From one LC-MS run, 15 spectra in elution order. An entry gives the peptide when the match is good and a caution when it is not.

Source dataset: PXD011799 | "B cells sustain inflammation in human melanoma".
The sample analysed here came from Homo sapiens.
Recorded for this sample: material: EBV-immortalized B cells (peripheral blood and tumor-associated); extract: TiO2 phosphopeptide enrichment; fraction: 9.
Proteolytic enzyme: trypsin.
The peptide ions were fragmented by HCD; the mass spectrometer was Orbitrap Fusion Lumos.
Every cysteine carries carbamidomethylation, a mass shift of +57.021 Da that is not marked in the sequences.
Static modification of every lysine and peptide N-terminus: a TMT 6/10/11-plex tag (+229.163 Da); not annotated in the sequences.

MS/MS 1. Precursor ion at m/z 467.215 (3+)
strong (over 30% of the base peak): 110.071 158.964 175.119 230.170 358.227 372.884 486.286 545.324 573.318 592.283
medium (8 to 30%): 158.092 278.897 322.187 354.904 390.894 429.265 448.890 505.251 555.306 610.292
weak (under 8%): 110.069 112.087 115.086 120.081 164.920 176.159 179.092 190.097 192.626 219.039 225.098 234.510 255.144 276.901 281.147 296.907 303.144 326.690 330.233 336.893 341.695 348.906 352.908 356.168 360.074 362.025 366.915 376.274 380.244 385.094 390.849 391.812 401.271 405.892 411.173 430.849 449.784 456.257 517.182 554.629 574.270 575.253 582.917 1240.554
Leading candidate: QAGSHSNS(+79.97)FR
ID confidence: 0.98
Modified residues: phosphorylation on S8
Molecular formula: C52[13C]4H88N18[15N]O21P
Order not fixed by the main ion series: H5-S8
Assigned peaks: 110.071: Imm-H; 486.286: b3; 573.318: b4; 230.170: tag ion; 592.283: y5-98; 545.324: a4; 358.227: b1; 175.119: y1; 429.265: b2; 555.306: b4-18; 158.092: y1-17; 505.251: y4-98; 322.187: y2; 330.233: a1; 112.087: Imm-R-17; 120.081: Imm-F; 225.098: int. SH; 401.271: a2

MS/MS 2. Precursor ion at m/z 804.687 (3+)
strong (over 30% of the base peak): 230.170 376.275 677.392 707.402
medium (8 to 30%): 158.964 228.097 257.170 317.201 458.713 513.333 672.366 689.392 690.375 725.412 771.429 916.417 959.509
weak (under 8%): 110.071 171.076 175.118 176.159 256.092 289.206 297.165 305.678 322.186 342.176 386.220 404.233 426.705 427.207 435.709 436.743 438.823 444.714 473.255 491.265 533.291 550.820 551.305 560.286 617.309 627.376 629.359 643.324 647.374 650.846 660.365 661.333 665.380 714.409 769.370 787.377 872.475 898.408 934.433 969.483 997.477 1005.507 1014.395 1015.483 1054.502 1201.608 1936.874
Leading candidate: SSSS(+79.97)TGS(+79.97)EVGGQSTGSNHK
ID confidence: 0.70
Competing matches: SSSST(+79.97)GS(+79.97)EVGGQSTGSNHK, 0.20; SSS(+79.97)STGS(+79.97)EVGGQSTGSNHK, 0.05
Assigned peaks for the leading candidate: 230.170: tag ion; 376.275: y1; 513.333: y2; 257.170: y2^2+; 771.429: y5; 317.201: b1; 959.509: y7; 386.220: y5^2+; 473.255: b3-18; 872.475: y6; 560.286: b4-98; 661.333: b5-98; 110.071: Imm-H; 1014.395: b8-98; 627.376: y3; 404.233: b2; 714.409: y4; 491.265: b3; 289.206: a1; 1201.608: y10; 305.678: y3-17^2+; 436.743: y6^2+; 650.846: y11^2+; 342.176: int. VGGQ

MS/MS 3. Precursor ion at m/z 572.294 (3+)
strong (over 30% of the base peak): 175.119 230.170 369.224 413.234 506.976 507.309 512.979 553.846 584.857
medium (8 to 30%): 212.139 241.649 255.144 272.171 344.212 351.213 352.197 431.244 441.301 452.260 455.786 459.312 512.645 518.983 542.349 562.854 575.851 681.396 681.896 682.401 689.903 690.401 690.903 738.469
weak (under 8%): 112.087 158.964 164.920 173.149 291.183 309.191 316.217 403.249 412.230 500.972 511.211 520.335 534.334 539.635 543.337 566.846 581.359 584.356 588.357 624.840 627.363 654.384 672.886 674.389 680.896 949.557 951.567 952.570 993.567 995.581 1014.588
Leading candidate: NS(+79.97)PVTKT(+79.97)PPR
ID confidence: 0.95
Modified residues: phosphorylation on S2 and phosphorylation on T7
Molecular formula: C63[13C]8H123N17[15N]2O25P2
Order not fixed by the main ion series: P3-T7
Assigned peaks: 369.224: y3; 413.234: b2-98; 230.170: tag ion; 175.119: y1; 553.846: y8-98^2+; 344.212: b1; 352.197: y3-17; 255.144: y2-17; 351.213: y3-18; 272.171: y2; 455.786: y6-98^2+; 452.260: y4-98; 316.217: a1; 511.211: b2; 539.635: p-98^3+; 624.840: b7-98^2+; 534.334: b6-98^2+; 112.087: Imm-R-17

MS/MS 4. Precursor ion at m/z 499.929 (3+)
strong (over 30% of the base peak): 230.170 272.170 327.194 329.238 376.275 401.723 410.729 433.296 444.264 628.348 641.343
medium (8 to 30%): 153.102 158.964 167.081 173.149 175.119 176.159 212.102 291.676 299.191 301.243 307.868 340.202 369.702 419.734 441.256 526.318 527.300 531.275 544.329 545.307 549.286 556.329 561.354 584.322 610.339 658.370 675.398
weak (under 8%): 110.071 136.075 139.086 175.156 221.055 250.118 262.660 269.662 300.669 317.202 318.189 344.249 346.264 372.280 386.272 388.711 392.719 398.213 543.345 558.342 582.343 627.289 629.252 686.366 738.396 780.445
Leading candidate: VDTT(+79.97)PNQGK
ID confidence: 0.95
Modified residues: phosphorylation on T4
Molecular formula: C55[13C]8H107N14[15N]2O23P
Order not fixed by the main ion series: T4-P5
Assigned peaks: 230.170: tag ion; 433.296: y2; 444.264: b2; 376.275: y1; 628.348: b4-98; 329.238: b1; 527.300: b3-18; 561.354: y3; 544.329: y3-17; 301.243: a1; 675.398: y4; 545.307: b3; 658.370: y4-17; 543.345: y3-18

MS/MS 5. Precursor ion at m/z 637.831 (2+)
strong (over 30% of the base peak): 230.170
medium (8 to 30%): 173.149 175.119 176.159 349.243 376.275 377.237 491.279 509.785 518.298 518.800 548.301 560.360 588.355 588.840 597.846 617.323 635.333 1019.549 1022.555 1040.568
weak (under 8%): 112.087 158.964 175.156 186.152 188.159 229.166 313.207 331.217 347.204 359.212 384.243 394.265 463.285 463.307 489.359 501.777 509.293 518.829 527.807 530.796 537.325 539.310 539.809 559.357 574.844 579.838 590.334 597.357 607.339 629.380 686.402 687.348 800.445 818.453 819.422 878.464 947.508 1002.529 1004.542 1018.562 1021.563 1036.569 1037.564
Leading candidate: FNGS(+79.97)PSK
ID confidence: 0.99
Modified residues: phosphorylation on S4
Molecular formula: C48[13C]8H90N11[15N]2O18P
Order not fixed by the main ion series: none
Assigned peaks: 230.170: tag ion; 560.360: y3; 376.275: y1; 617.323: b4-98; 588.840: p-98^2+; 349.243: a1; 377.237: b1; 491.279: b2; 548.301: b3; 686.402: y5-98; 629.380: y4-98; 463.307: y2; 800.445: y6-98; 463.285: a2

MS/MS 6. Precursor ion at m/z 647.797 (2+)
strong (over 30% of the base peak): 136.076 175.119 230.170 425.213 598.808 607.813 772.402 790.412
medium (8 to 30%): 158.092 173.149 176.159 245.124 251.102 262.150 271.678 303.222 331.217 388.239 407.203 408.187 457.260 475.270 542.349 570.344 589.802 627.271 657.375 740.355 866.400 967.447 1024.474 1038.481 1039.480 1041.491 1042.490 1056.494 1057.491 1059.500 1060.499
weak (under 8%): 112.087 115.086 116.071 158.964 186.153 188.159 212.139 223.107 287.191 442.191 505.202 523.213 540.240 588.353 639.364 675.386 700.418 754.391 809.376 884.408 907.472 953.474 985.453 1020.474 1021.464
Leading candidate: TGS(+79.97)LSDYSR
ID confidence: 0.90
Competing matches: TGSLS(+79.97)DYSR, 0.10
Modified residues: phosphorylation on S3
Molecular formula: C48[13C]4H85N13[15N]O22P
Order not fixed by the main ion series: none
Assigned peaks for the leading candidate: 425.213: y3; 772.402: b6-98; 230.170: tag ion; 175.119: y1; 136.076: Imm-Y; 598.808: p-98^2+; 457.260: b3-98; 245.124: y2-17; 158.092: y1-17; 331.217: b1; 570.344: b4-98; 388.239: b2; 303.222: a1; 251.102: int. YS; 866.400: y8-98; 407.203: y3-18; 408.187: y3-17; 262.150: y2; 657.375: b5-98; 740.355: y6; 627.271: y5; 112.087: Imm-R-17; 540.240: y4; 223.107: int. YS-28; 523.213: y4-17; 809.376: y7-98

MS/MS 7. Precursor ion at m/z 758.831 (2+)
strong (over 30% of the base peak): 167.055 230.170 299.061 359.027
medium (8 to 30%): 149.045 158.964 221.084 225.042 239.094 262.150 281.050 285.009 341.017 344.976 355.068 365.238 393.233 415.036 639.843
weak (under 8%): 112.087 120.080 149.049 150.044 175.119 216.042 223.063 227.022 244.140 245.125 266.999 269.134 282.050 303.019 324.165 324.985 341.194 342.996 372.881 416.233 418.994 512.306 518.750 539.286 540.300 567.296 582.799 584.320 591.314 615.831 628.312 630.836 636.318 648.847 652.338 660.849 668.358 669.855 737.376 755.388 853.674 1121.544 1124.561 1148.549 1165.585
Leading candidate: YFQS(+79.97)PS(+79.97)RSR
ID confidence: 0.50
Competing matches: YFQS(+79.97)PSRS(+79.97)R, 0.20; YFQSPS(+79.97)RS(+79.97)R, 0.15
Assigned peaks for the leading candidate: 230.170: tag ion; 262.150: y2; 393.233: b1; 365.238: a1; 175.119: y1; 668.358: b3; 737.376: b4-98; 540.300: b2; 244.140: y2-18; 512.306: a2; 112.087: Imm-R-17; 245.125: y2-17; 120.080: Imm-F; 584.320: y5-98

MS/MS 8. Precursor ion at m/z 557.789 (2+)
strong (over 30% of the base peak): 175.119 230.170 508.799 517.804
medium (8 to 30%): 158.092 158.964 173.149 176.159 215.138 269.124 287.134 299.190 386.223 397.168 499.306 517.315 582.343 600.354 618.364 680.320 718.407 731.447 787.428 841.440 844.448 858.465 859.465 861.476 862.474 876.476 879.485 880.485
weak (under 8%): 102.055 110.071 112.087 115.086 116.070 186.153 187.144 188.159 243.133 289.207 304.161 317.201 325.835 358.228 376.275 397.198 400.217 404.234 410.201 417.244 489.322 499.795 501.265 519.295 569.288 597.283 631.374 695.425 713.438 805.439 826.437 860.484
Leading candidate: S(+79.97)SITLER
ID confidence: 0.98
Modified residues: phosphorylation on S1
Molecular formula: C41[13C]4H81N11[15N]O18P
Order not fixed by the main ion series: none
Assigned peaks: 175.119: y1; 230.170: tag ion; 508.799: p-98^2+; 600.354: b4-98; 680.320: b4-18; 158.092: y1-17; 287.134: y2-17; 718.407: y6; 386.223: b2-98; 499.306: b3-98; 397.168: b1; 713.438: b5-98; 112.087: Imm-R-17; 102.055: Imm-E; 304.161: y2; 569.288: a3; 597.283: b3; 631.374: y5; 400.217: y3-17; 417.244: y3; 501.265: y4-17

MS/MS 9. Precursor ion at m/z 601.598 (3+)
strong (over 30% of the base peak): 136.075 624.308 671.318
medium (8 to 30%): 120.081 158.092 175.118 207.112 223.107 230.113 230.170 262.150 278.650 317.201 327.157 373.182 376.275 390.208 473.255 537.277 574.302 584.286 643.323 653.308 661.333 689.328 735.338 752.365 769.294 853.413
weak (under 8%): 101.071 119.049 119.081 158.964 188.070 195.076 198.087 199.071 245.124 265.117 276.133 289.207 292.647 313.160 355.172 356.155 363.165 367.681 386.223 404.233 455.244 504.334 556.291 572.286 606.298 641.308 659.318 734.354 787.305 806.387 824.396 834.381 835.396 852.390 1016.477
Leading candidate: SSS(+79.97)ESYTQSFQSR
ID confidence: 0.90
Modified residues: phosphorylation on S3
Molecular formula: C69[13C]4H113N19[15N]O31P
Order not fixed by the main ion series: S3-S5
Assigned peaks: 136.075: Imm-Y; 624.308: y5; 689.328: b5-98; 537.277: y4; 853.413: y7; 230.170: tag ion; 769.294: b5-18; 752.365: y6; 175.118: y1; 473.255: b3-98; 735.338: y6-17; 390.208: y3; 317.201: b1; 262.150: y2; 120.081: Imm-F; 373.182: y3-17; 230.113: int. TQ; 158.092: y1-17; 734.354: y6-18; 404.233: b2; 852.390: b6-98; 245.124: y2-17; 835.396: y7-18; 386.223: b2-18; 363.165: int. QSF; 276.133: int. FQ; 101.071: Imm-Q; 787.305: b5; 1016.477: y8; 367.681: y6-18^2+; 265.117: int. YT; 606.298: y5-18; 289.207: a1

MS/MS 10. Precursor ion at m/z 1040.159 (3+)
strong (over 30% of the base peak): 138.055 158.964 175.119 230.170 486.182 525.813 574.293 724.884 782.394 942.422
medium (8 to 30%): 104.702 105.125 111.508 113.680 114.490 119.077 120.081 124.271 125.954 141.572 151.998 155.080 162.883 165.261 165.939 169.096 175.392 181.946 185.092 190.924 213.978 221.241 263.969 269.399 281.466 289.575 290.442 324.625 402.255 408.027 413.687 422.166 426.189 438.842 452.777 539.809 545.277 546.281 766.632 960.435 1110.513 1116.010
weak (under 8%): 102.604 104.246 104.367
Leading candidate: SKETSSPGTDDVFTPAPSDS(+79.97)PSSQR
ID confidence: 0.75
Competing matches: SKETSSPGTDDVFTPAPS(+79.97)DSPSSQR, 0.10
Assigned peaks for the leading candidate: 782.394: b11^2+; 574.293: y5; 942.422: y9-98; 230.170: tag ion; 175.119: y1; 486.182: int. PGTDD; 724.884: b10^2+; 1110.513: y11-98; 120.081: Imm-F; 539.809: b6^2+; 452.777: b4^2+; 402.255: b3^2+

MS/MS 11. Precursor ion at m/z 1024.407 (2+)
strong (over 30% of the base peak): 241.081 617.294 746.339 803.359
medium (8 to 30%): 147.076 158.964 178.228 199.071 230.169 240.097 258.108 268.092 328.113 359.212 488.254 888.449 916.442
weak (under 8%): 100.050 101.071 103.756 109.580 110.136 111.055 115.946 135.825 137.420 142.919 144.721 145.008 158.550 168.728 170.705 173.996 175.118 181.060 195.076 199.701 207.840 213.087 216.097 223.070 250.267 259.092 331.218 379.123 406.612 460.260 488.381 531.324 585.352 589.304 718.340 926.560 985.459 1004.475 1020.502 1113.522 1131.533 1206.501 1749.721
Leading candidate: EEEEGISQES(+79.97)SEEEQ
ID confidence: 0.60
Competing matches: EEEEGISQESS(+79.97)EEEQ, 0.35
Assigned peaks for the leading candidate: 803.359: b5; 617.294: b3; 746.339: b4; 258.108: y2-18; 147.076: y1; 916.442: b6; 359.212: b1; 888.449: a6; 230.169: tag ion; 488.254: b2; 259.092: y2-17; 460.260: a2; 589.304: a3; 216.097: int. SQ; 718.340: a4; 985.459: b7-18; 331.218: a1; 1113.522: b8-18; 1131.533: b8; 101.071: Imm-Q

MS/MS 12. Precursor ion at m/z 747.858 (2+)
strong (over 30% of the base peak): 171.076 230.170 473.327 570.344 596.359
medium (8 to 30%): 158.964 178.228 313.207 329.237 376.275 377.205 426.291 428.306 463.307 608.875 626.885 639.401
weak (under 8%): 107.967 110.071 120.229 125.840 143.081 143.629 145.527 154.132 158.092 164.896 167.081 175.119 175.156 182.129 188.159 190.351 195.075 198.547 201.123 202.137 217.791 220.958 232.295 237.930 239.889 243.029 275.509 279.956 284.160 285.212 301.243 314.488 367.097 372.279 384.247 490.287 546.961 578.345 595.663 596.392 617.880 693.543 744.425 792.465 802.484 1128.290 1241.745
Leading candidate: M(+15.99)IST(+79.97)PS(+79.97)PK
ID confidence: 0.55
Competing matches: M(+15.99)IS(+79.97)TPS(+79.97)PK, 0.40
Assigned peaks for the leading candidate: 230.170: tag ion; 473.327: y2; 376.275: y1; 639.401: y4-98; 377.205: b1; 426.291: b2-64; 490.287: b2

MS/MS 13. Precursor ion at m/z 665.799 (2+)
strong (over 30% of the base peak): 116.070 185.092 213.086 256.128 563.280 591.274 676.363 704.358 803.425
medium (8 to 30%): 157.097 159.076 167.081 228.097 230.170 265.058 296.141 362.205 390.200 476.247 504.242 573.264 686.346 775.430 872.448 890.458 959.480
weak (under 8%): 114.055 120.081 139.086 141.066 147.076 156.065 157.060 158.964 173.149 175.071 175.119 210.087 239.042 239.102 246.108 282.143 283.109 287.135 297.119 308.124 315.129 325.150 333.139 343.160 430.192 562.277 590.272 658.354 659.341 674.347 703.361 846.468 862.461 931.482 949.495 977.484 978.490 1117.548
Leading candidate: CNSLVSSAS(+79.97)P
ID confidence: 0.99
Modified residues: phosphorylation on S9
Molecular formula: C48[13C]4H89N13[15N]O22PS
Order not fixed by the main ion series: A8-S9
Assigned peaks: 591.274: b3; 704.358: b4; 185.092: y2-98; 676.363: a4; 256.128: y3-98; 803.425: b5; 563.280: a3; 116.070: y1; 504.242: b2; 230.170: tag ion; 390.200: b1; 890.458: b6; 872.448: b6-18; 573.264: b3-18; 265.058: y2-18; 228.097: int. SSA-18; 775.430: a5; 686.346: b4-18; 959.480: b7-18; 159.076: int. SA; 362.205: a1; 476.247: a2; 175.071: int. SS; 949.495: a7; 343.160: y4-98; 430.192: y5-98; 141.066: int. SA-18; 246.108: int. SSA; 862.461: a6; 147.076: int. SS-28; 239.042: int. AS(+79.97); 1117.548: b9-98; 978.490: b7 isotope; 157.060: int. SS-18; 977.484: b7

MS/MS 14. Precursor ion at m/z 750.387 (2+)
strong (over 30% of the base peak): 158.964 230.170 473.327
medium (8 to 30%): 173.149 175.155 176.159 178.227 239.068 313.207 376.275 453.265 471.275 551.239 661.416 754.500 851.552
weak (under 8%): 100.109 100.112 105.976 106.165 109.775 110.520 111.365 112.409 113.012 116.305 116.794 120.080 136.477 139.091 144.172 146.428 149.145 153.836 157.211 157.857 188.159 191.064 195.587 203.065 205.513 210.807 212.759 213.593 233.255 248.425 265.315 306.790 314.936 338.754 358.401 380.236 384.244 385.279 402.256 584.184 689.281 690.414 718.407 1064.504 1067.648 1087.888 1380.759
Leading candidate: T(+79.97)AS(+79.97)PPALPK
ID confidence: 0.99
Modified residues: phosphorylation on T1 and phosphorylation on S3
Molecular formula: C56[13C]8H110N12[15N]2O22P2
Order not fixed by the main ion series: T1-S3, P5-L7
Assigned peaks: 473.327: y2; 230.170: tag ion; 754.500: y5; 851.552: y6; 376.275: y1; 551.239: b3-98; 384.244: b2-98

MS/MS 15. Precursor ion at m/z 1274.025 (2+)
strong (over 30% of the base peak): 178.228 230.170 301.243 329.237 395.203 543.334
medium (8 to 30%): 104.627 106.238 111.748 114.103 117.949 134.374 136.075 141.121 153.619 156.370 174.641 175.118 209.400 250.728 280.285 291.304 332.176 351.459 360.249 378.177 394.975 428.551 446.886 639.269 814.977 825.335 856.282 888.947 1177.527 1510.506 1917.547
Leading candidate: VVDYS(+79.97)QFQESDDADEDYGR
ID confidence: 0.55
Competing matches: VVDY(+79.97)SQFQESDDADEDYGR, 0.20; VVDYSQFQES(+79.97)DDADEDYGR, 0.15
Assigned peaks for the leading candidate: 230.170: tag ion; 543.334: b3; 329.237: b1; 301.243: a1; 395.203: y3; 378.177: y3-17; 825.335: y7; 639.269: y5; 175.118: y1; 136.075: Imm-Y